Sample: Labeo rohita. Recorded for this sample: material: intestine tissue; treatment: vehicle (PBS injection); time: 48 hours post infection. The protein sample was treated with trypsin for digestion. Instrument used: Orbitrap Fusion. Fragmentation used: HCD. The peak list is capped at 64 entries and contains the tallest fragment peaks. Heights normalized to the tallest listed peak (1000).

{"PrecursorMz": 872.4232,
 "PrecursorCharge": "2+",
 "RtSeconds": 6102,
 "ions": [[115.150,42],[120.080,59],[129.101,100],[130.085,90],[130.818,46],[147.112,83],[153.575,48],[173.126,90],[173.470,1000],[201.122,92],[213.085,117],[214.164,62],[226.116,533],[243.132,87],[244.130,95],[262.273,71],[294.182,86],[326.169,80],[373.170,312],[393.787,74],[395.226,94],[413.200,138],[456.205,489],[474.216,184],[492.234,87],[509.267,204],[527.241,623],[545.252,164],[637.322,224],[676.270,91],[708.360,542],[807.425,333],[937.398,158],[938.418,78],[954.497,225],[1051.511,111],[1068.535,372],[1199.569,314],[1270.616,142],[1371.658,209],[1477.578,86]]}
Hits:
- [Carbamyl]-SLETAMNFVAQNTFK (prob. 0.90)
PTMs: carbamylation on the N-terminus; Monoisotopic mass: 1742.8298 Da; Bond coverage: 13 of 14; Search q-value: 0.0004; Protein: Collagen alpha-3(VI) chain-like protein (ROHU_018803, A0A498NB91); Protein positions: 4258-4272; Measured neutral mass: 1742.832 Da
Fragment assignments:
ion	m/z
b(5)-H2O	527.24
y(6)	708.36
b(2)-H2O	226.12
b(4)-H2O	456.21
y(9)	1068.54
y(7)	807.43
y(10)	1199.57
b(3)	373.17
y(8)	954.50
y(5)	637.32
y(12)	1371.66
y(4)	509.27
b(4)	474.22
b(5)	545.25
b(8)	937.40
y(11)	1270.62
y(9)-NH3	1051.51
y(1)-H2O	129.10
b(2)	244.13
y(3)	395.23
y(1)-NH3	130.09
internal-LE	243.13
y(4)-NH3	492.23
y(2)	294.18
y(1)	147.11
F immonium	120.08